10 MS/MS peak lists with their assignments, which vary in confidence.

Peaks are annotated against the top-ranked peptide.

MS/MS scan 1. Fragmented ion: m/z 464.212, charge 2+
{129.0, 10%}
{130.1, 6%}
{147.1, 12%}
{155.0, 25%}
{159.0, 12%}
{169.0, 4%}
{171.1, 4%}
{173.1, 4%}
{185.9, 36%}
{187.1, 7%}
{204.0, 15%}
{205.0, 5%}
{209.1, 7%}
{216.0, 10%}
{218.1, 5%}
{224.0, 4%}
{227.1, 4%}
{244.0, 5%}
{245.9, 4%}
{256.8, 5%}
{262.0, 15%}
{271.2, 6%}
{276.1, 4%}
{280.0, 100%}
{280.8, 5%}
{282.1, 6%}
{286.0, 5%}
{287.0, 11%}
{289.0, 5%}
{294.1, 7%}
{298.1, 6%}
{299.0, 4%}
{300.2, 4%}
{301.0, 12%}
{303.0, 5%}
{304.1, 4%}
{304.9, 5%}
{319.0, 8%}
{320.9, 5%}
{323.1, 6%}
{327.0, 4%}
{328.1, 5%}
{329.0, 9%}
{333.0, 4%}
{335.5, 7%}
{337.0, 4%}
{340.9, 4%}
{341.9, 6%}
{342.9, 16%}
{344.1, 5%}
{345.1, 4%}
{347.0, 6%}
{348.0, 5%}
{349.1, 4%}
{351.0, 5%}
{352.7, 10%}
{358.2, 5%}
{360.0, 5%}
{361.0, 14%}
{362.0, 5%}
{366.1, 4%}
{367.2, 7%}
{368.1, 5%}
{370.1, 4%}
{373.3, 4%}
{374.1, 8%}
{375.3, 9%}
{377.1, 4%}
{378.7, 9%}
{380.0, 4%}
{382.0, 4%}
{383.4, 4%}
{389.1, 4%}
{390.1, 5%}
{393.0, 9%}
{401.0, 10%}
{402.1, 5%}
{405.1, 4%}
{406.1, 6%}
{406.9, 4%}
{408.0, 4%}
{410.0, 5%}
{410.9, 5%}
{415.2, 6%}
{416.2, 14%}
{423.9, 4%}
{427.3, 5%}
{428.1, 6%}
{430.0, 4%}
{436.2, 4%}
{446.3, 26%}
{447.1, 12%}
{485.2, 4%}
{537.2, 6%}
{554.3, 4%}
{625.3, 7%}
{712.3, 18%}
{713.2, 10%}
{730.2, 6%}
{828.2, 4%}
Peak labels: none
Matches: unassigned

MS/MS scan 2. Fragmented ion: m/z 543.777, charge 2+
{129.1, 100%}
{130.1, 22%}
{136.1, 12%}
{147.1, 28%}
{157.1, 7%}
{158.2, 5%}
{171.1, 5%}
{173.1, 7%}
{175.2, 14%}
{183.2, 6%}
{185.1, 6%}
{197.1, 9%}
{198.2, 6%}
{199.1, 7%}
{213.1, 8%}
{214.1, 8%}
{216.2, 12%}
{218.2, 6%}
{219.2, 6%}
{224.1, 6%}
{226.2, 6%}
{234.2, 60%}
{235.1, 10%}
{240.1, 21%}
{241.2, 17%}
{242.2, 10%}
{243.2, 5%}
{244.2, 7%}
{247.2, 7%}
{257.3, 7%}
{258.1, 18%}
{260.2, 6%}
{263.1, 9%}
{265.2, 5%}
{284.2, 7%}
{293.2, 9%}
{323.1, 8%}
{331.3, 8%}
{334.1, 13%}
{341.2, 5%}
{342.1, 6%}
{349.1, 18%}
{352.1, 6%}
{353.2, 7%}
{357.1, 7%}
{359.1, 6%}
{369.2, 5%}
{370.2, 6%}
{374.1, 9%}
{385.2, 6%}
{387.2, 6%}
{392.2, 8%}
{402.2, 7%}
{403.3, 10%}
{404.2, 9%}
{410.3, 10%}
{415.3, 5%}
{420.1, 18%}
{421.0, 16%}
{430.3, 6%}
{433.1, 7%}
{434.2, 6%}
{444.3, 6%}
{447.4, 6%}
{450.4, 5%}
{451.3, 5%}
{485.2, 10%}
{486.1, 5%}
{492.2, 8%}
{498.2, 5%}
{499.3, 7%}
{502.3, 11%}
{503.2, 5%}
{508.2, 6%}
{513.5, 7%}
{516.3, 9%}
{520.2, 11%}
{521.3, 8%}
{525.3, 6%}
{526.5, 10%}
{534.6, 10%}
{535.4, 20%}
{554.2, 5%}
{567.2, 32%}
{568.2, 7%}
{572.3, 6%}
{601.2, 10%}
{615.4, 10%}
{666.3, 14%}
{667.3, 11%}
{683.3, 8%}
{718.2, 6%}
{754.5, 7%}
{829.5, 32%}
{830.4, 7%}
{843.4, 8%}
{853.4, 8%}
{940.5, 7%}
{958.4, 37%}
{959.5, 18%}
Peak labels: y1 +K 147.1, y2 +S 234.2, y3 +D 349.1, y4 +A 420.1, y5 +F 567.2, y6 +V 666.3, y7 +Y 829.5, y8 +E 958.4, b2 +KE 258.1, b4 +YV 520.2, b7 +FAD 853.4, y1-H2O 129.1, y4-H2O 402.2, b2-H2O 240.1, b4-H2O 502.3, a4 492.2, b5(2+) or y6(2+) 334.1, prec-H2O(2+) 534.6, immonium Y 136.1, y5 13C 568.2, y7 13C 830.4, y8 13C 959.5
Matches:
  KEYVFADSK: 0.90

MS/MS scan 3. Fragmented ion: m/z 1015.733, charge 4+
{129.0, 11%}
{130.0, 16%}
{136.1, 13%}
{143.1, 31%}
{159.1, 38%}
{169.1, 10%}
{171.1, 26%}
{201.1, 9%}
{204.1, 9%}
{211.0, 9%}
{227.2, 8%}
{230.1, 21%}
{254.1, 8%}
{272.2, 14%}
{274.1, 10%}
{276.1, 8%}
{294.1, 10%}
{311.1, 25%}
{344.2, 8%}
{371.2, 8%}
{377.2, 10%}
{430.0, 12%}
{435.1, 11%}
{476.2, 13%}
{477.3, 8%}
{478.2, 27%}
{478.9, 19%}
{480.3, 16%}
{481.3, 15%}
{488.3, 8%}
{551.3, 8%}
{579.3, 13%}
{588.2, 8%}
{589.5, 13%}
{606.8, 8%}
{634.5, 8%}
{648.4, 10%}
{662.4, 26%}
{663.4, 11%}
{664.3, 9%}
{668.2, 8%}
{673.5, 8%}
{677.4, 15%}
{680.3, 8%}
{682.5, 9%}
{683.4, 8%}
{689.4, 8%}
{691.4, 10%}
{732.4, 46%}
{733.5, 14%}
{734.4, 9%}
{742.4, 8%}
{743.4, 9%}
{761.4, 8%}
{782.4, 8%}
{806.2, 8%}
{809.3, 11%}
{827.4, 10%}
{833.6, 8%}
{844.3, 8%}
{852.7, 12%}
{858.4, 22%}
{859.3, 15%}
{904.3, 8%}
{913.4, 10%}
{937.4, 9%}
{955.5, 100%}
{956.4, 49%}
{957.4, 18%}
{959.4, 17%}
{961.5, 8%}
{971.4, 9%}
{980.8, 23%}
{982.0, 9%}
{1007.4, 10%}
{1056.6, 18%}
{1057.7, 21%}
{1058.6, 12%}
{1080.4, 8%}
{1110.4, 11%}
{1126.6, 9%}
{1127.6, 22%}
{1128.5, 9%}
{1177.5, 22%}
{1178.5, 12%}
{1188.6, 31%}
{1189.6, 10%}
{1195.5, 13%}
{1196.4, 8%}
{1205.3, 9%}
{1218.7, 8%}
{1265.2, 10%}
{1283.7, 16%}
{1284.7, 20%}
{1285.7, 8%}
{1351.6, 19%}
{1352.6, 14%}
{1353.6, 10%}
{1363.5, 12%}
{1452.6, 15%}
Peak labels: none
Matches: unassigned

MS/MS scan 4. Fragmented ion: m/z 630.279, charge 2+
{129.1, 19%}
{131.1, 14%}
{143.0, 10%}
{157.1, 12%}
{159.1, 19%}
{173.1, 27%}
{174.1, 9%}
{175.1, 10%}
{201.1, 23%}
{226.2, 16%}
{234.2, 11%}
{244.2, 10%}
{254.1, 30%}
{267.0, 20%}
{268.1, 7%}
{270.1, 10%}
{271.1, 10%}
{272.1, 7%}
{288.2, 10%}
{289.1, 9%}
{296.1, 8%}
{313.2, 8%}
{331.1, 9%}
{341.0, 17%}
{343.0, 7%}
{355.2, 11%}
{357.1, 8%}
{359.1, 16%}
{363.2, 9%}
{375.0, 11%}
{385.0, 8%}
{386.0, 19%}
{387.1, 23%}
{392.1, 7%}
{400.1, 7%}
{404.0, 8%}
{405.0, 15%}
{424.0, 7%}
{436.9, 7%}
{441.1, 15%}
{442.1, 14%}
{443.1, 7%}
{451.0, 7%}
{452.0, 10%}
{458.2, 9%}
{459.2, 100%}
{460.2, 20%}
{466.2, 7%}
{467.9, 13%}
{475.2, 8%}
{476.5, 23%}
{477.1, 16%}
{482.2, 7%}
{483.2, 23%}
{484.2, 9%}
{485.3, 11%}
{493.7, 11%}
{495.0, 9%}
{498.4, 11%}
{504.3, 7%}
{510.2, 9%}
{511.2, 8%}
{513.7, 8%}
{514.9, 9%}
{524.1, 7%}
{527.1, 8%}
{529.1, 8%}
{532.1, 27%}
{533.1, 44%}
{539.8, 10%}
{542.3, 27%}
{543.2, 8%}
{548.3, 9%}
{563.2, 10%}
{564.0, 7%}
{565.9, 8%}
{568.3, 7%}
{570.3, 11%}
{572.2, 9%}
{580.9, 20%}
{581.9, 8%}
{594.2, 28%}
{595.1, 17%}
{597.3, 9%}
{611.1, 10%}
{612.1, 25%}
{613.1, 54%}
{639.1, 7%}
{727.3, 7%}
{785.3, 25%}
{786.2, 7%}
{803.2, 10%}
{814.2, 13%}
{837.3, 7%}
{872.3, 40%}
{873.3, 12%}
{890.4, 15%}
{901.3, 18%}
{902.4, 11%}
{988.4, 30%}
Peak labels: y2 +SK 234.2, y4 +PQ 459.2, y6 +ST[Phospho] 727.3, y7 +S 814.2, y8 +S 901.3, y9 +S 988.4, b2 +AS 159.1, b3 +L 272.1, b4 +S 359.1, b6 +SS 533.1, y1-H2O 129.1, y5-H3PO4 542.3, y9-H3PO4 890.4, b3-H2O 254.1, a2 131.1, a3 244.2, y4 13C 460.2, y5-H3PO4 13C 543.2, y8 13C 902.4
Matches:
  ASLSSSST[Phospho]PQSK: 0.80
  ASLSSSS[Phospho]TPQSK: 0.10
The doubt is over which residue is modified.

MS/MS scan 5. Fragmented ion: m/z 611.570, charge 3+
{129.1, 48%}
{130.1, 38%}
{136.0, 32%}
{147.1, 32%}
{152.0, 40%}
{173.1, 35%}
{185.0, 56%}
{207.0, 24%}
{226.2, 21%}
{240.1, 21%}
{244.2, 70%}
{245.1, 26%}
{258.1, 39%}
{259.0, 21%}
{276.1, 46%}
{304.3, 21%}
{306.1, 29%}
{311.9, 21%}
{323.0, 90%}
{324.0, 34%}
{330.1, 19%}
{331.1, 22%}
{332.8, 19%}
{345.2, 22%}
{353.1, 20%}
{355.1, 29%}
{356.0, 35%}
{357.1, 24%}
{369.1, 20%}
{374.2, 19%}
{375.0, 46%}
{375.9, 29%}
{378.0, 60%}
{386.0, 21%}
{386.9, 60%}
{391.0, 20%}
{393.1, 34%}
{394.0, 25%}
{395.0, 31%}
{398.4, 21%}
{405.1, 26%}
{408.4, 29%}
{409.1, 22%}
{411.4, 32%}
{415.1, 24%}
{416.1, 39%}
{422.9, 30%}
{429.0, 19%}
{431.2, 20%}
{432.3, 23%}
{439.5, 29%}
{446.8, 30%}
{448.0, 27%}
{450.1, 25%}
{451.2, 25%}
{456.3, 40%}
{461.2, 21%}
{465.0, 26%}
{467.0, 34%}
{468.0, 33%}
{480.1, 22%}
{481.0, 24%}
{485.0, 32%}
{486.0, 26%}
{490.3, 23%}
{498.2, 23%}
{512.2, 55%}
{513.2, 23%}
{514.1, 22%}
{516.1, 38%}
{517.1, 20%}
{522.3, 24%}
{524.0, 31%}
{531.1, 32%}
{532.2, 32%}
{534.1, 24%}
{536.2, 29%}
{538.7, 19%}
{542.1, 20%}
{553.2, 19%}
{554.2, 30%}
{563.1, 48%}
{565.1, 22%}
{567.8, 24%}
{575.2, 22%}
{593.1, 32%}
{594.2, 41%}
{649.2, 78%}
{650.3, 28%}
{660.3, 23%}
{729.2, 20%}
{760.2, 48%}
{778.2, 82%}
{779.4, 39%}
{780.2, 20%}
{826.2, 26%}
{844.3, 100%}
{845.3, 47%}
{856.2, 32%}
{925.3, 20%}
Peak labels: y1 +K 147.1, y2 +E 276.1, y3 +E 405.1, y4 +E 534.1, y5 +D 649.2, y6 +E 778.2, b4 416.1, b5 +D 531.1, b10(2+) 593.1, b6 or y11-H3PO4(2+) 660.3
Matches:
  KASEDES[Phospho]DLEDEEEK: 0.95

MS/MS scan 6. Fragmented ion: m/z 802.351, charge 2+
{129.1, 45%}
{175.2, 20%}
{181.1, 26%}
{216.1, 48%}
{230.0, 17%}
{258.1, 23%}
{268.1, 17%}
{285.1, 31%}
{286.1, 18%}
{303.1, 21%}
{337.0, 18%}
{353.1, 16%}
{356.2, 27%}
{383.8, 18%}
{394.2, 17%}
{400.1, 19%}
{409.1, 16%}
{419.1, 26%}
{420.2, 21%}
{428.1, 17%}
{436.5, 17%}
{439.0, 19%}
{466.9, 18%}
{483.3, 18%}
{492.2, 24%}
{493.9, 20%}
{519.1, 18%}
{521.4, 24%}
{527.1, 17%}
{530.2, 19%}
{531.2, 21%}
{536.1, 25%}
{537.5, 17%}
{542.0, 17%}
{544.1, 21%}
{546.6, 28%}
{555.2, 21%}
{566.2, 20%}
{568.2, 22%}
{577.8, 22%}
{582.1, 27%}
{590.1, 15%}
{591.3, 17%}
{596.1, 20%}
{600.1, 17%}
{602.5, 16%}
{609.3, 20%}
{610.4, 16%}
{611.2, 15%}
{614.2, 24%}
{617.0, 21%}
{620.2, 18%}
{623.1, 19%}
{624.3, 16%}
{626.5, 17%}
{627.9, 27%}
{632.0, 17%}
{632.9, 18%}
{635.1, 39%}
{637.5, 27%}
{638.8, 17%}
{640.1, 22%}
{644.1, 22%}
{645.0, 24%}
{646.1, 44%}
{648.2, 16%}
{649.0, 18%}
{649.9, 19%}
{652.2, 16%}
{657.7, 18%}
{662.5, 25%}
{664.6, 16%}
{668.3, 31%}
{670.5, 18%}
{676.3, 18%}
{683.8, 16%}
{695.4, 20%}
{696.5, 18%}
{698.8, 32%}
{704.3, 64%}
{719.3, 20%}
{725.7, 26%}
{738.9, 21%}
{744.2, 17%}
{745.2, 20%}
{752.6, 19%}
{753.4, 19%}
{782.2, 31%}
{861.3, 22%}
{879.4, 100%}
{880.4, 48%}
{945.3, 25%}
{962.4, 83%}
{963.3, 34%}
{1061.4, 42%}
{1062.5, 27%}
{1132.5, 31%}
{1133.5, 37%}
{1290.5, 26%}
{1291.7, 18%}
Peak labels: y1 +R 175.2, y5 521.4, y7 +SS 695.4, y8 +S 782.2, y9 +P 879.4, b2 +SQ 216.1, b3 +S 303.1, b6 +AAV 544.1, y6-NH3 591.3, y10-H3PO4 962.4, y11-H3PO4 1061.4, y12-H3PO4 1132.5, y14-H3PO4 1290.5, y14-H3PO4(2+) 646.1, b3-H2O 285.1, b4-H2O 356.2, b5-NH3 428.1, b6-NH3 527.1, y9 13C 880.4, y10-H3PO4 13C 963.3, y11-H3PO4 13C 1062.5, y14-H3PO4 13C 1291.7
Matches:
  SQSAAVT[Phospho]PSSSTSSAR: 0.98

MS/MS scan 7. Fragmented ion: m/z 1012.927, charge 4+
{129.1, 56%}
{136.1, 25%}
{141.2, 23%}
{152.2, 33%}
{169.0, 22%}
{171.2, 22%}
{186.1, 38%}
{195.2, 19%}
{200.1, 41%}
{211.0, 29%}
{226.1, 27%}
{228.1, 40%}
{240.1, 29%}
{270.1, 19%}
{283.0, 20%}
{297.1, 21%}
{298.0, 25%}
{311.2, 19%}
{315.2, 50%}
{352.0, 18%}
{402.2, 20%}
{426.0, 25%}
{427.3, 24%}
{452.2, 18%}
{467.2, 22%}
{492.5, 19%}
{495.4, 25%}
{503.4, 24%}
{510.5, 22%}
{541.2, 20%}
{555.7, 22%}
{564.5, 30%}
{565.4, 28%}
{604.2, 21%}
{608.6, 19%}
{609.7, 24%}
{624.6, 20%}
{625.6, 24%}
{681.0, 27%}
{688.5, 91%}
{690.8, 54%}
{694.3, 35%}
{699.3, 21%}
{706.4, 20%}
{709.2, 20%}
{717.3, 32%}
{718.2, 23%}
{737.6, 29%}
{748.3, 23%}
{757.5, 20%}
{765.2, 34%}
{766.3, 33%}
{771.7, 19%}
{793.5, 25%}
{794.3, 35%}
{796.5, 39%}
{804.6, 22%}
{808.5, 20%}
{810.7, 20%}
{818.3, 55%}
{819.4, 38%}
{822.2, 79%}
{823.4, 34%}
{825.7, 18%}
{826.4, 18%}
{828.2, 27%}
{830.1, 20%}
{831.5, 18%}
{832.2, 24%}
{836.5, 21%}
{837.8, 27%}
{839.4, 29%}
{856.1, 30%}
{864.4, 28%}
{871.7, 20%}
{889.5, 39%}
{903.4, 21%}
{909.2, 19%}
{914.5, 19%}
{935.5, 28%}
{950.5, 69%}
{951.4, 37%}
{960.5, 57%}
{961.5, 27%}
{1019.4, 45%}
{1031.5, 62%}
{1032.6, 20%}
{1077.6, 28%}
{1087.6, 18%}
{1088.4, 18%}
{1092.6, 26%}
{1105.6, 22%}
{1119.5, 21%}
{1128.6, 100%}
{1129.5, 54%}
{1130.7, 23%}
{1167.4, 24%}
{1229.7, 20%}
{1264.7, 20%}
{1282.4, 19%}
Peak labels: none
Matches: no confident match

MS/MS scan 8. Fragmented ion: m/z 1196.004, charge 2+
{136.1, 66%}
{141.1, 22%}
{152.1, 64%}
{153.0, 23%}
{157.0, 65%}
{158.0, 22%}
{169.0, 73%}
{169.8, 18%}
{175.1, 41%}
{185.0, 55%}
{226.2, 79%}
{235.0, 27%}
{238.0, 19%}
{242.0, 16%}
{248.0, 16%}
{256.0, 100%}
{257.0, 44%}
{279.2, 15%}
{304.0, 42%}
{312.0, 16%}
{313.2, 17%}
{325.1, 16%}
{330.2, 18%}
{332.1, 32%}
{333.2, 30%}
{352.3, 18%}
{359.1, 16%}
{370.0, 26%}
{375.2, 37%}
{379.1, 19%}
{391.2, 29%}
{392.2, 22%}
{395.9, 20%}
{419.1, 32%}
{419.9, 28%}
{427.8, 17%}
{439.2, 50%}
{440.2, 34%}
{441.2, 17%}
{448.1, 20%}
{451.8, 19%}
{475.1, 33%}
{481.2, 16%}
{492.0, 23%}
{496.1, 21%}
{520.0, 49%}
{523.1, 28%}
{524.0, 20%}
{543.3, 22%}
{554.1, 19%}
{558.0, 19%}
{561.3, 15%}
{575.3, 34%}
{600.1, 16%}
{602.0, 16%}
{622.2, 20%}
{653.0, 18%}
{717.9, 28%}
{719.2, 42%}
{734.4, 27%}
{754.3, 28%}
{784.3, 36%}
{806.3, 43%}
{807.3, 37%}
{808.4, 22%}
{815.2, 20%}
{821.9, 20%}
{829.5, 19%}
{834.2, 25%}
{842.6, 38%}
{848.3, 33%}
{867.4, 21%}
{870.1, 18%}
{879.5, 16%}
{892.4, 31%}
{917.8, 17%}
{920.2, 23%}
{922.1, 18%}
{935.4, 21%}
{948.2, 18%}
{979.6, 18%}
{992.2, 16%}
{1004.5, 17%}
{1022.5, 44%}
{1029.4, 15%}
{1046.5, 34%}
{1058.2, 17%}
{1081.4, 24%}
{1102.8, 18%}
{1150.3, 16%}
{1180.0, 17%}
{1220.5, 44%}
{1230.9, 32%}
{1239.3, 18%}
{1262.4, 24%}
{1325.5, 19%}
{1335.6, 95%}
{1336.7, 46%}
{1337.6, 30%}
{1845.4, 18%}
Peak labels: y1 +R 175.1, y2 +E 304.0, y3 +A 375.2, y5 +SI 575.3, y7 +GS 719.2, y8 +S 806.3, y9 +E 935.4, y10 +S 1022.5, b2 +SP 185.0, b3 +A 256.0, b4 +Y 419.1, b5 +T 520.0, y10-H2O 1004.5, y12-H3PO4 1220.5, y13-H3PO4 1335.6, b3-H2O 238.0, a2 157.0, a4 391.2, a5 492.0, immonium Y 136.1, y13-H3PO4 13C 1336.7
Matches:
  SPAYTPQNVDS[Phospho]ESESGSSIAER: 0.65
  SPAYTPQNVDSES[Phospho]ESGSSIAER: 0.25
  SPAYT[Phospho]PQNVDSESESGSSIAER: 0.05
The doubt is over which residue is modified.

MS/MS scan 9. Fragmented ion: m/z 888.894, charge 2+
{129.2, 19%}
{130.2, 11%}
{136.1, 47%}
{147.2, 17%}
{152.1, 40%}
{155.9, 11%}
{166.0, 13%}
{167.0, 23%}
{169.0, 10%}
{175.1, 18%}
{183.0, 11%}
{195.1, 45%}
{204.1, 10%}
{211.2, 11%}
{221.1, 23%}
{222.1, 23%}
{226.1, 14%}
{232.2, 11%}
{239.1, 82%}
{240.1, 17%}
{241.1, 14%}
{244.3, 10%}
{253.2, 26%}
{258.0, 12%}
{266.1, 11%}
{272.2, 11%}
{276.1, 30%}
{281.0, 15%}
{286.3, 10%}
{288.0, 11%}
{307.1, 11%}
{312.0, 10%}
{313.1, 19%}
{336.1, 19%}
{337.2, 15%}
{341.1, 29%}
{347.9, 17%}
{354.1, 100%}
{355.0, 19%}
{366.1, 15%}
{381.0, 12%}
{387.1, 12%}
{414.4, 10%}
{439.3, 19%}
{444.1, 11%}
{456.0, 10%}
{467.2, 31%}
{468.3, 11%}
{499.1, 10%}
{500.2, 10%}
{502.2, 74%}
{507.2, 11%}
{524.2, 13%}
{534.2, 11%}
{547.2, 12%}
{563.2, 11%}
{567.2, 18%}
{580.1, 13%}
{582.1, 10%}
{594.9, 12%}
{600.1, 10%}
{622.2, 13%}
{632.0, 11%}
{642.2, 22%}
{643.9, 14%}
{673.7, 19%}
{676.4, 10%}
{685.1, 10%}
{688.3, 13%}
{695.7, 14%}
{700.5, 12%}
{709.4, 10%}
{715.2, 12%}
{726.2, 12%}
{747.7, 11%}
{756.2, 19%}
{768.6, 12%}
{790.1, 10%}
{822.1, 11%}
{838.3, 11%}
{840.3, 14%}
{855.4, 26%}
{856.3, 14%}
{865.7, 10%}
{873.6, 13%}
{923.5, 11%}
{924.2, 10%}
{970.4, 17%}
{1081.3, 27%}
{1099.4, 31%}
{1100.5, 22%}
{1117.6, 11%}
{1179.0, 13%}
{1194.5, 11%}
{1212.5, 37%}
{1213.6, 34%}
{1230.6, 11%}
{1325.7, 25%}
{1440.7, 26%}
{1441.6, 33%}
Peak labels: y1 +R 175.1, y2 +T 276.1, y4 +PE 502.2, b2 +TH 239.1, b3 +D 354.1, b4 +I 467.2, b6 +LE 709.4, b8 +DV 923.5, y6-H3PO4 642.2, y7-H3PO4 756.2, y8-H3PO4 855.4, y9-H3PO4 970.4, y10-H3PO4 1099.4, y11-H3PO4 1212.5, y12-H3PO4 1325.7, y13-H3PO4 1440.7, b2-H2O 221.1, b3-H2O 336.1, a2 211.2, a4 439.3, b3 13C 355.0, b4 13C 468.3, y8-H3PO4 13C 856.3, y10-H3PO4 13C 1100.5, y11-H3PO4 13C 1213.6
Matches:
  THDILEDVNAS[Phospho]PETR: 0.98

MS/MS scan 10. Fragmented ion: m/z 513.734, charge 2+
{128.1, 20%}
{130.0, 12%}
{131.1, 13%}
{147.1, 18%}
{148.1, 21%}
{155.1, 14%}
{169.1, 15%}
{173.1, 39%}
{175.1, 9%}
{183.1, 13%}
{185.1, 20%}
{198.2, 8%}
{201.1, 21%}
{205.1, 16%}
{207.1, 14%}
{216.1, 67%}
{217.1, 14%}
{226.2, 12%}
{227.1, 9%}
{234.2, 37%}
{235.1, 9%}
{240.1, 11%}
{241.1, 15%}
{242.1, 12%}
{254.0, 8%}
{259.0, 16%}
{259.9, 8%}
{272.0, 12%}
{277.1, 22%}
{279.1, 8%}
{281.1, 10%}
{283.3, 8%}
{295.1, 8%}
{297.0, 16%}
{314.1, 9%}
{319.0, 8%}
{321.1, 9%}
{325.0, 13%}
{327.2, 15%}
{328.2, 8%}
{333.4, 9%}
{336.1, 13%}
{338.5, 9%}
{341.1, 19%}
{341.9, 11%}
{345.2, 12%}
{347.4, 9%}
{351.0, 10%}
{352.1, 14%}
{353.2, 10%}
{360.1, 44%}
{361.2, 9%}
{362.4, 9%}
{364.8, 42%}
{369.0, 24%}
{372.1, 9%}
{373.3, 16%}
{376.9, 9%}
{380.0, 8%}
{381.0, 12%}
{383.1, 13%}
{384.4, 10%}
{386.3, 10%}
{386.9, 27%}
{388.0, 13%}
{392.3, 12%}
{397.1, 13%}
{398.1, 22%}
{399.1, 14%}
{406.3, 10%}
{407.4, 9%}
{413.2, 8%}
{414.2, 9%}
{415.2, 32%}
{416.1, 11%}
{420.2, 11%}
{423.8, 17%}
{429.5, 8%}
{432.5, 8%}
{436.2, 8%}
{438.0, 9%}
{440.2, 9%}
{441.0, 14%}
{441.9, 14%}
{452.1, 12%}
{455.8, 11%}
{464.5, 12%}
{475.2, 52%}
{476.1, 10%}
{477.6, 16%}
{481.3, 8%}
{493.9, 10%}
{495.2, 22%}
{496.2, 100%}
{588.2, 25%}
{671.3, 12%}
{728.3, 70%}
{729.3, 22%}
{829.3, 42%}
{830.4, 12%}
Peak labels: y1 +R 175.1, y3 +AN 360.1, y4 +D 475.2, y5 +L 588.2, b2 +VT 201.1, y6-H3PO4 671.3, y7-H3PO4 728.3, y7-H3PO4(2+) 364.8, y8-H3PO4 829.3, y8-H3PO4(2+) 415.2, b2-H2O 183.1, b3-H2O 240.1, b4-H3PO4 341.1, a2 173.1, y3 13C 361.2, y4 13C 476.1, y7-H3PO4 13C 729.3, y8-H3PO4 13C 830.4
Matches:
  VTGT[Phospho]LDANR: 0.98

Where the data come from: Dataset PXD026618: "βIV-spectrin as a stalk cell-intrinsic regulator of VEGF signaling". Source organism: Mus musculus. Cell lysates in-gel digested with trypsin or in-solution digested with sequential TiO2/Fe-NTA phosphopeptide enrichment (n=3 per group); nanoLC-ESI-MS/MS positive mode on Orbitrap Fusion Lumos; Mascot/Scaffold search, Progenesis label-free quantification. Run on Orbitrap Fusion Lumos. Expect fragment mass errors of up to 0.5 m/z.